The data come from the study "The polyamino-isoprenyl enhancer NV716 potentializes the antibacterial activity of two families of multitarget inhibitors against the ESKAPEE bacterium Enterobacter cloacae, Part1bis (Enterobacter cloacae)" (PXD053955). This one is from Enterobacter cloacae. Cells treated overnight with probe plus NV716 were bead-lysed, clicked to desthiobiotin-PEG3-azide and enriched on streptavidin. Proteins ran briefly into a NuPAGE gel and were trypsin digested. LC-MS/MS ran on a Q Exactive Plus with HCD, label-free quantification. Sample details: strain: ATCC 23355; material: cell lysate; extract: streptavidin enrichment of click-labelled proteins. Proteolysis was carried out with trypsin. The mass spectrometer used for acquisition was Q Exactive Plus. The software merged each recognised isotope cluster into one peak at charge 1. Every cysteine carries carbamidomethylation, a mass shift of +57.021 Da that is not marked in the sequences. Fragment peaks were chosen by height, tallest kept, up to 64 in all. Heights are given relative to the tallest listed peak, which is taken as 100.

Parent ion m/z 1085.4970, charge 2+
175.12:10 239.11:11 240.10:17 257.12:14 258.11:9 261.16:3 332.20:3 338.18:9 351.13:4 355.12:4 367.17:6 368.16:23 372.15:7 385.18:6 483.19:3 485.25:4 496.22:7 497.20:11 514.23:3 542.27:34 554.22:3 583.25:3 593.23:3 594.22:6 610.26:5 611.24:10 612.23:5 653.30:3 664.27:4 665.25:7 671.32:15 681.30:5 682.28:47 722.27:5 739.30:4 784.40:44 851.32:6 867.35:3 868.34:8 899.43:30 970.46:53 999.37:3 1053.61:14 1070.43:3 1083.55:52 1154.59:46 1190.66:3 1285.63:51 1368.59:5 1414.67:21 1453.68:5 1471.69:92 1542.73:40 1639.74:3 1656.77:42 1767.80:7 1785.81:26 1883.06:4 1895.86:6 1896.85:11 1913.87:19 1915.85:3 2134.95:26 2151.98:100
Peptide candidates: {"QQQENAGEMALADLEGFYR": "confident, 99%"}
Chemical formula: C92H140N26O33S; Calculated mass: 2168.9797 Da; Mass error: -0.1 ppm; Backbone bonds with an ion: 17 of 18; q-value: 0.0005; Protein match: Arginine--tRNA ligase (argS, A0ABD0BUD5); Residues: 176-194
Peak annotations: y(1) = 175.12 | b(2)-H2O = 239.11 | b(2)-NH3 = 240.10 | b(2) = 257.12 | internal QE = 258.11 | y(2) = 338.18 | b(3)-H2O = 367.17 | b(3)-NH3 = 368.16 | internal QEN = 372.15 | b(3) = 385.18 | y(3) = 485.25 | b(4)-H2O = 496.22 | b(4)-NH3 = 497.20 | b(4) = 514.23 | y(4) = 542.27 | b(5)-H2O = 610.26 | b(5)-NH3 = 611.24 | y(5)-H2O = 653.30 | y(5) = 671.32 | b(6)-H2O = 681.30 | b(6)-NH3 = 682.28 | b(7)-NH3 = 739.30 | y(6) = 784.40 | b(8)-H2O = 867.35 | b(8)-NH3 = 868.34 | y(7) = 899.43 | y(8) = 970.46 | b(10)-NH3 = 1070.43 | y(9) = 1083.55 | y(10) = 1154.59 | y(11) = 1285.63 | b(13)-H2O = 1368.59 | y(12) = 1414.67 | y(13)-H2O = 1453.68 | y(13) = 1471.69 | y(14) = 1542.73 | y(15)-NH3 = 1639.74 | y(15) = 1656.77 | y(16)-H2O = 1767.80 | y(16) = 1785.81 | y(17)-H2O = 1895.86 | y(17)-NH3 = 1896.85 | y(17) = 1913.87